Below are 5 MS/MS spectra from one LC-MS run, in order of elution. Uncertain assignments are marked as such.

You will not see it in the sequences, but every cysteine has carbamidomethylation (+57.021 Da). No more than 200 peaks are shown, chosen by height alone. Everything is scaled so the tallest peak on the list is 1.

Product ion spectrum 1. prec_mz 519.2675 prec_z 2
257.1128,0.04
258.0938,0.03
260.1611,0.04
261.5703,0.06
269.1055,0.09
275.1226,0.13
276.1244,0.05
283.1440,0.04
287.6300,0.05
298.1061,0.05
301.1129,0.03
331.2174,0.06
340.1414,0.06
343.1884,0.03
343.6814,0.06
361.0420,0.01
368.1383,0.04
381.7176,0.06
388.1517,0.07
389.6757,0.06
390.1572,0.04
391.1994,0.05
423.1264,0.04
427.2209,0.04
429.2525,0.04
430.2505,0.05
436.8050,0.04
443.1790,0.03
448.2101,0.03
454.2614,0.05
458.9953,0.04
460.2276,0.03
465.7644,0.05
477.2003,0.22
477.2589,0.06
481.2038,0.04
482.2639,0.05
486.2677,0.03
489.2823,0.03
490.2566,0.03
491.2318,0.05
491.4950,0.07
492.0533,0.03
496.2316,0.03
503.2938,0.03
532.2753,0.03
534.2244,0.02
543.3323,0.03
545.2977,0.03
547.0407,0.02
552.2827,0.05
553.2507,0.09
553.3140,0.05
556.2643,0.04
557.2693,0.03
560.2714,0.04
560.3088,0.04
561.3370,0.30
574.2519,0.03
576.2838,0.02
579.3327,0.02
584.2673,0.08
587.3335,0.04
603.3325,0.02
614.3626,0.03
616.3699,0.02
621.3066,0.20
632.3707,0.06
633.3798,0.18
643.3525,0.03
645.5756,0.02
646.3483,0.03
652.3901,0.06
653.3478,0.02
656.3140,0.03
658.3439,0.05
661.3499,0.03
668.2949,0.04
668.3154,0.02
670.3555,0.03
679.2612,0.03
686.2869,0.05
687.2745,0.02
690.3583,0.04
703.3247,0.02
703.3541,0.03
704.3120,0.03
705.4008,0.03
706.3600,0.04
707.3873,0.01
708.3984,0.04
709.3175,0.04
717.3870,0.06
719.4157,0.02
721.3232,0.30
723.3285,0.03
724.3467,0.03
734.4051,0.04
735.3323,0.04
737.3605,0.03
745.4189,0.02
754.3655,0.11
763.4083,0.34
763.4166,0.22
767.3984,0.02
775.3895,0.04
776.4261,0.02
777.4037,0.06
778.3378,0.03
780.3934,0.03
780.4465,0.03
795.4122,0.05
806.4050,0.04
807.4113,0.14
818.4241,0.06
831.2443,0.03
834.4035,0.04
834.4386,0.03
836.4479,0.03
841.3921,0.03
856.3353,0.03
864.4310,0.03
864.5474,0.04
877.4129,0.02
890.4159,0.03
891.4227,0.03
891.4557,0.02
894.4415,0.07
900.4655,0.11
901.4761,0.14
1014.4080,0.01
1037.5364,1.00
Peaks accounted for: y5 561.3370, y6 +A 632.3707, y7 +M 763.4166, y8 +H 900.4655, b2 +HH 275.1226, b4 +MA 477.2003, b5 +P 574.2519, b5 2+ 287.6300, b6 +F 721.3232, b7 +L 834.4035, b2-H2O 257.1128, b3-H2O 388.1517, a7 806.4050, precursor 1037.5364, internal HMA 340.1414, b2 isotope 276.1244
Best candidate: HHMAPFLGK
ID confidence: confident, 99%
Could also be: none in contention
Mods: none
Molecular formula: C48H72N14O10S
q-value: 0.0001
Protein's organism: Caulobacter vibrioides
Specificity: one end was not made by the enzyme

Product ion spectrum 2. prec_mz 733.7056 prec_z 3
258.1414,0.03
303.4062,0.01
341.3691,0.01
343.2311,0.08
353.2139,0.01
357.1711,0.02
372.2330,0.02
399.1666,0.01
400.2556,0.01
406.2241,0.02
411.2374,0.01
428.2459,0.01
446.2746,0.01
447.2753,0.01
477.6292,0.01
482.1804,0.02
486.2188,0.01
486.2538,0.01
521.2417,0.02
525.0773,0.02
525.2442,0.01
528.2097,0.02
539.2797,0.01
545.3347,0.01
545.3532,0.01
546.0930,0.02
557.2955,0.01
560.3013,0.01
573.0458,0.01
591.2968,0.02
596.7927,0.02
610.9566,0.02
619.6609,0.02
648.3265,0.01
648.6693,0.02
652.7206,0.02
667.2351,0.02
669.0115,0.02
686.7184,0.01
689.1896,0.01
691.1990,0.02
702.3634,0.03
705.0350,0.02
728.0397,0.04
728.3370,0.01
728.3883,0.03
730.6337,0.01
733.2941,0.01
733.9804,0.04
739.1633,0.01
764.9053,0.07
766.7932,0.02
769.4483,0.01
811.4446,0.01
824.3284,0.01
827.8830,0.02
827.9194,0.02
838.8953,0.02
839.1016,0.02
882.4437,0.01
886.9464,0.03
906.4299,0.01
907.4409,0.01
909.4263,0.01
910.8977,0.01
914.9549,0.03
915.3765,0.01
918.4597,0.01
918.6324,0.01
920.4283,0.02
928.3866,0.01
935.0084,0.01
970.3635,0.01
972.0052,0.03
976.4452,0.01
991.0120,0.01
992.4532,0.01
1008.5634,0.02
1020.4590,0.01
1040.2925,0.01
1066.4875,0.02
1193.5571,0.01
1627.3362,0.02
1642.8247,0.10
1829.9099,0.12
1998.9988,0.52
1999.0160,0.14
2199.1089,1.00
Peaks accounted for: y4 446.2746, y5 +V 545.3347, y7 +EH 811.4446, y7 2+ 406.2241, y15 1642.8247, y17 2+ +GE 914.9549, y19 +GL 1998.9988, b3 +SIG 258.1414, b5 +LG 428.2459, b6 +E 557.2955, b12 2+ 596.7927, b16 2+ 827.8830, y17-NH3 2+ 906.4299, y19-H2O 2+ 991.0120, b4-H2O 353.2139, b6-H2O 539.2797, b10-H2O 909.4263, a5 400.2556, precursor-NH3 3+ 728.0397, precursor 2199.1089, y4 isotope 447.2753
Best candidate: SIGLGEDGPTHQPVEHVASLR
ID confidence: leaning, 70%
Could also be: none in contention

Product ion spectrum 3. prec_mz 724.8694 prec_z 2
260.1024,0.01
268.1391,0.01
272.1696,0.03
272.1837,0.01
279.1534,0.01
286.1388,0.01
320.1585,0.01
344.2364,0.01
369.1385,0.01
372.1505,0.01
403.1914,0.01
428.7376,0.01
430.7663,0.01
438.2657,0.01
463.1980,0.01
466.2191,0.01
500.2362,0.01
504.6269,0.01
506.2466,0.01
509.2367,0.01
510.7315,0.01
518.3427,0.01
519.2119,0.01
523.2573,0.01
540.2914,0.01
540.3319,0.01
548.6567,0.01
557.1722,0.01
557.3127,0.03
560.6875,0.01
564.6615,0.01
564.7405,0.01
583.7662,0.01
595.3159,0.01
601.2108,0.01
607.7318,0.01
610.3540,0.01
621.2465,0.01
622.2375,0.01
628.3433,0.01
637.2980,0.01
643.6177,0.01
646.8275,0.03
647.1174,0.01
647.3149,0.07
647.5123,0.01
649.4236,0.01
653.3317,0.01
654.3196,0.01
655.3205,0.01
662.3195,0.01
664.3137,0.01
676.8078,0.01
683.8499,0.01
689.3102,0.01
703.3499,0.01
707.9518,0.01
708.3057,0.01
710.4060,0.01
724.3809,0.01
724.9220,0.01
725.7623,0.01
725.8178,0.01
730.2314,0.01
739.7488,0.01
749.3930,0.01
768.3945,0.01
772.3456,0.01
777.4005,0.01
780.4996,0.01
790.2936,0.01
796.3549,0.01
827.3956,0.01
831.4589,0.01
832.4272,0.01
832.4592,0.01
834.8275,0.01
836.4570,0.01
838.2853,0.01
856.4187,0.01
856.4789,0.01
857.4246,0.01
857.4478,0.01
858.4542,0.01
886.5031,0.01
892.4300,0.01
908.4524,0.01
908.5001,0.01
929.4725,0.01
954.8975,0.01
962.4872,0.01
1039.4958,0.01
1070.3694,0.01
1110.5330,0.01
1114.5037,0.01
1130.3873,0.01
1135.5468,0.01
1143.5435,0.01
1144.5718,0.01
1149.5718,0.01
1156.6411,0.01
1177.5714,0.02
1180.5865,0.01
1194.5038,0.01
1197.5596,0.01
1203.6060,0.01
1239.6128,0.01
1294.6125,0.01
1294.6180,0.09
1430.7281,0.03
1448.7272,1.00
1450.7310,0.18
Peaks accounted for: y2 +PR 272.1696, y4 +RE 557.3127, y7 +ALD 856.4789, y7 2+ 428.7376, y10 2+ +FVS 595.3159, b2 +MQ 260.1024, b4 +FV 506.2466, b6 +SA 664.3137, b7 +L 777.4005, b8 +D 892.4300, b10 +RE 1177.5714, y4-NH3 540.2914, y5-H2O 654.3196, y5-NH3 655.3205, y6-NH3 768.3945, a10 1149.5718, precursor 1448.7272
Best candidate: MQFVSALDREPR
ID confidence: tentative, 60%
Could also be: none in contention

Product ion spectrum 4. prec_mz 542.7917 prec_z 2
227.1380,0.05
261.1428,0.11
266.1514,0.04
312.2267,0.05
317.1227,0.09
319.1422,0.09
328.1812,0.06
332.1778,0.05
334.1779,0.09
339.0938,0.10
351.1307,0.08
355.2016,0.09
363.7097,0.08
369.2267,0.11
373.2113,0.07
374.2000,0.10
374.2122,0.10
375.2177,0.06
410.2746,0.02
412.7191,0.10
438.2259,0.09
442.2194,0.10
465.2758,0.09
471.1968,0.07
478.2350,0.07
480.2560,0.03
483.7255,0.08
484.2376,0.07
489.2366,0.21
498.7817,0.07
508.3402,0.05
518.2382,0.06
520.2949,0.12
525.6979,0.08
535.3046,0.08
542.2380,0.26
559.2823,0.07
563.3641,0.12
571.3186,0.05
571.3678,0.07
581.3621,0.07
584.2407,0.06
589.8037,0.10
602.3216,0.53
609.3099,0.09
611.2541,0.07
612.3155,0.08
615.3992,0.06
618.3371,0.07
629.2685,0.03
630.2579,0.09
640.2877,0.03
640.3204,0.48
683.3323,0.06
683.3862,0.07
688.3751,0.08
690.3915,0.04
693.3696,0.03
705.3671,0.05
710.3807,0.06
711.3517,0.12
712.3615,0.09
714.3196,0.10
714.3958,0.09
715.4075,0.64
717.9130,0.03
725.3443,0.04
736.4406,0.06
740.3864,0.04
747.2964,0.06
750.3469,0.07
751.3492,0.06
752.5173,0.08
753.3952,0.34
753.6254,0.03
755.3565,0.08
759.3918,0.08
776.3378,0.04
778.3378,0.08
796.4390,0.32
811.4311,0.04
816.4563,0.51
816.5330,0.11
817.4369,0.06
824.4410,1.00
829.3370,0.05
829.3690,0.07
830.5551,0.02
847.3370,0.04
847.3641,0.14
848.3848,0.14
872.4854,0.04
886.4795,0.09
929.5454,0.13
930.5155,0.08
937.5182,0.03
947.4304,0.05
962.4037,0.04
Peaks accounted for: y2 +LE 261.1428, y3 +A 332.1778, b5 484.2376, b7 +GV 640.3204, b8 +I 753.3952, b9 +A 824.4410, b9 2+ 412.7191, b10 +L 937.5182, a9 796.4390
Best candidate: FGHAAGVIALE
ID confidence: fairly confident, 95%
Could also be: none in contention
Mods: none
Molecular formula: C50H77N13O14
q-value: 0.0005
Protein's organism: Caulobacter vibrioides
Specificity: one end was not made by the enzyme

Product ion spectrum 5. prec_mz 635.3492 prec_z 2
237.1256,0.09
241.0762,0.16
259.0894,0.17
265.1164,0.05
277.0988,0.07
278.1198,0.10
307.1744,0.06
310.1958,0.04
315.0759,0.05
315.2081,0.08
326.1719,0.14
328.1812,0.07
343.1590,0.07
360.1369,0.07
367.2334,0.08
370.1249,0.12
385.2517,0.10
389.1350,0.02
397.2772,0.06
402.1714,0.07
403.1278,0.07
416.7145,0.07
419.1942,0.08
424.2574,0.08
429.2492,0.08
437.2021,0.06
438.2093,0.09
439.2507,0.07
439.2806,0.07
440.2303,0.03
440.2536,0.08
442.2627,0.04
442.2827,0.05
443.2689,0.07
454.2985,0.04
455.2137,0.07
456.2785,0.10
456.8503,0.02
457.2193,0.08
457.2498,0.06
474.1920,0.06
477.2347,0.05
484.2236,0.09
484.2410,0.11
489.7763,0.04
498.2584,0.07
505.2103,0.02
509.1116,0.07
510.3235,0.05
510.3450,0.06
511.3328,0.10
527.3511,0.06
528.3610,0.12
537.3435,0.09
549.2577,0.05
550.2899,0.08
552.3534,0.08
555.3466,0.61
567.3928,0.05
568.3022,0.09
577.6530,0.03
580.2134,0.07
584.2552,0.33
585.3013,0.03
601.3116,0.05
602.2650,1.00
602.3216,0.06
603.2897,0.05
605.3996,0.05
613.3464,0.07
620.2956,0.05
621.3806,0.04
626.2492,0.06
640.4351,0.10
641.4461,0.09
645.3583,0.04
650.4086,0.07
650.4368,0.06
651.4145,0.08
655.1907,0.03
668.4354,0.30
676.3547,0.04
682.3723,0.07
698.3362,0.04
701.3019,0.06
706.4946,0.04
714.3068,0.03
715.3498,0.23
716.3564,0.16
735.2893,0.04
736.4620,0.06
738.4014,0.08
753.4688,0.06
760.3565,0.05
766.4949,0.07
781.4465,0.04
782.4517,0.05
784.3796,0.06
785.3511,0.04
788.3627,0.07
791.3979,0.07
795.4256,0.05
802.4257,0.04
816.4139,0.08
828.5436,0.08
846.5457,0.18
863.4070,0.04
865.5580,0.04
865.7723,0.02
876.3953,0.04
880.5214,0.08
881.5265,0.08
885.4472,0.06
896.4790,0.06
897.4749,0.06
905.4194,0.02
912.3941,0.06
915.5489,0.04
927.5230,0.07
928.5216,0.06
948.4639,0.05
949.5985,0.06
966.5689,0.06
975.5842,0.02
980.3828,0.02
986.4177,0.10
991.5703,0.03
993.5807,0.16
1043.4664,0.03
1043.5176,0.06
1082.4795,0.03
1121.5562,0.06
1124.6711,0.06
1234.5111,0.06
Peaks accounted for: y2 +EE 277.0988, y4 +VE 505.2103, y5 +P 602.2650, y6 +L 715.3498, y8 +AV 885.4472, y10 +GT 1043.5176, b4 385.2517, b5 +A 456.2785, b6 +V 555.3466, b7 +L 668.4354, b10 +PVE 993.5807, y2-H2O 259.0894, y5-H2O 584.2552, b4-H2O 367.2334, b6-H2O 537.3435, b7-H2O 650.4086, b9-H2O 846.5457, b10-H2O 975.5842, a6 527.3511, a7 640.4351, internal LPVE 439.2507, internal PVEE 455.2137, y6 isotope 716.3564
Best candidate: LIGTAVLPVEEE
ID confidence: confident, 99%
Could also be: none in contention
Mods: none
Molecular formula: C57H96N12O20
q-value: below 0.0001
Protein's organism: Caulobacter vibrioides
Specificity: one end was not made by the enzyme

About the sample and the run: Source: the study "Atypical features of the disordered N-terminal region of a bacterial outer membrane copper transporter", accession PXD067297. The sample material stems from Caulobacter vibrioides NA1000. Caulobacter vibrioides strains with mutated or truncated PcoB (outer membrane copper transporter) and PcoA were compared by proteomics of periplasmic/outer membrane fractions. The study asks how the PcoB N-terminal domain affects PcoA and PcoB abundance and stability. Conditions of this sample: strain: NA1000; medium: PYE. enzyme=trypsin. The data come from timsTOF Pro.